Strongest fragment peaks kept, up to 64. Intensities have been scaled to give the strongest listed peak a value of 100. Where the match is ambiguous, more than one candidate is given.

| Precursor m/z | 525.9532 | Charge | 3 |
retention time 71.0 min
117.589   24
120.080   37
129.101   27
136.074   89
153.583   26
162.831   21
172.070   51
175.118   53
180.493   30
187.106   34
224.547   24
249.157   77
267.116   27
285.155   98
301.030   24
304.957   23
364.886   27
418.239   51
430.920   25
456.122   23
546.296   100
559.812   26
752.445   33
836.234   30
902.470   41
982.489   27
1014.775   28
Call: NGIYIIDLQQTAAR
Assignment confidence: strong
Formula: C69H114N20O22
Mass error: -2.5 ppm
Share of listed intensity explained: 45%
Cleavages seen: 6 of 13
From protein: Small ribosomal subunit protein uS2 (rpsB, A0A0K2GB56)
Organism: Nitrospira moscoviensis
Measured neutral mass: 1574.838 Da
Marked peaks:
136.074 immonium Y
172.070 b2
175.118 y1
285.155 b3
418.239 y4
546.296 y5
902.470 y8

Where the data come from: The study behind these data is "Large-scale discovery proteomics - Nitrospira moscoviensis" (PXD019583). Species sampled: Nitrospira moscoviensis. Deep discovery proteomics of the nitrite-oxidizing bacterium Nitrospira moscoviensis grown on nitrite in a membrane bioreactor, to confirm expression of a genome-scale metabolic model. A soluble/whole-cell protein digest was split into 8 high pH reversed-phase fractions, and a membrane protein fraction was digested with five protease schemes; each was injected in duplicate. The proteins were cleaved with trypsin. Instrument of acquisition: Q Exactive.